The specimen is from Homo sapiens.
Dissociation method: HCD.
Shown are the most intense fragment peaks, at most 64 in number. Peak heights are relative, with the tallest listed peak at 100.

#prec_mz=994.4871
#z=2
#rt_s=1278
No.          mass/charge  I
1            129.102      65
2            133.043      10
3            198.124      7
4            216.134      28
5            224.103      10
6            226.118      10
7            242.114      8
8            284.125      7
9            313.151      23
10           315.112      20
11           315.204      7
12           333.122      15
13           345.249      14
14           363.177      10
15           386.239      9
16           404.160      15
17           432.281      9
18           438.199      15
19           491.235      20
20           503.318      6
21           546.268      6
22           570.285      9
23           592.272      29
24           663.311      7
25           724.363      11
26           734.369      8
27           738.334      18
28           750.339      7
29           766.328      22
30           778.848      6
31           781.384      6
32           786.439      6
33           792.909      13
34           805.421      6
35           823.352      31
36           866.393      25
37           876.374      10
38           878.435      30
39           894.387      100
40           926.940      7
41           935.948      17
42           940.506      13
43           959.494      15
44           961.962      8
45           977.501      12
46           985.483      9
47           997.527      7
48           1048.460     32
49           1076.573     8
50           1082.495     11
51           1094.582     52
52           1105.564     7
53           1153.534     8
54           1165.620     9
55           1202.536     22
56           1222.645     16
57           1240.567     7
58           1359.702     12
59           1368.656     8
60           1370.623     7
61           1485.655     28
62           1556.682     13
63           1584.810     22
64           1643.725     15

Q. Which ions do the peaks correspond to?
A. y3 (345.249); y4 (432.281); y5 (503.318); y8 (786.439); y10 (940.506); y11 (997.527); y12 (1094.582); y13 (1165.620); y14 (1222.645); y15 (1359.702); y17 (1584.810); y17++ (792.909); b3 (333.122); b4 (404.160); b7 (766.328); b8 (823.352); b9 (894.387); b11 (1048.460); b13 (1202.536); b15 (1370.623); b16 (1485.655); b17 (1556.682); b17++ (778.848); b18 (1643.725); b20++ (935.948); y12-H2O (1076.573); b3-H2O (315.112); b9-H2O (876.374); b20-H2O++ (926.940); a7 (738.334); a9 (866.393); parent-H2O++ (985.483); PQ-CO internal (198.124); SK internal (216.134); PQ internal (226.118); PAD internal (284.125); SKV internal (315.204); PQH internal (363.177); ASKV internal (386.239); PGPAD internal (438.199); PQHGA internal (491.235); PADASK internal (570.285); imm. C(cam) (133.043)

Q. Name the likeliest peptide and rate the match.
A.
* ATC(+57.02)APQHGAPGPGPADASKVV - 0.99